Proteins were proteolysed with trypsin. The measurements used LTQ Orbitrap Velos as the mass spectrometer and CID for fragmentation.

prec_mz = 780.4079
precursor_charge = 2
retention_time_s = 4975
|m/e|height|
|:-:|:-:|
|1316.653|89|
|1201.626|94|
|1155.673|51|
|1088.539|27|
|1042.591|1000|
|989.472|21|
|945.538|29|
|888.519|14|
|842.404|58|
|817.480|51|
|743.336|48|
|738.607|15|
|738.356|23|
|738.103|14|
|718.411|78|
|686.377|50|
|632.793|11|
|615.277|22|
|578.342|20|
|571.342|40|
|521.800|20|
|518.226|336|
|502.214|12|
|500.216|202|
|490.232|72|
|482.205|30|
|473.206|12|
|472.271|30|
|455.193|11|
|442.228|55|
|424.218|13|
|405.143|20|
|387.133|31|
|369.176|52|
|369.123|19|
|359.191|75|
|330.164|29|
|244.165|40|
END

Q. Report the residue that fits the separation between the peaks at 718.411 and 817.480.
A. The separation is 99.069, consistent with valine (V) at residue mass 99.068.

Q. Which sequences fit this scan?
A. GMSQ(deam)LPGAVFVIDPK
Confidence: 0.95

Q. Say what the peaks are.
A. 244.165 -> y2; 330.164 -> SQ(deam)L internal; 359.191 -> y3; 387.133 -> b4-H2O; 405.143 -> b4; 472.271 -> y4; 490.232 -> a5; 500.216 -> b5-H2O; 518.226 -> b5; 521.800 -> y10++; 571.342 -> y5; 578.342 -> y11++; 615.277 -> b6; 686.377 -> y13++; 718.411 -> y6; 743.336 -> b8; 817.480 -> y7; 842.404 -> b9; 888.519 -> y8; 945.538 -> y9; 989.472 -> b10; 1042.591 -> y10; 1088.539 -> b11; 1155.673 -> y11; 1201.626 -> b12; 1316.653 -> b13

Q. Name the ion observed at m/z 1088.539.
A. Ion b11 is the peak at m/z 1088.539: the first 11 residues (GMSQLPGAVFV), charge 1+.

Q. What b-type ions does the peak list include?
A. b4, b5, b6, b8, b9, b10, b11, b12 and b13.

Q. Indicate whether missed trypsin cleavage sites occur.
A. No missed cleavages.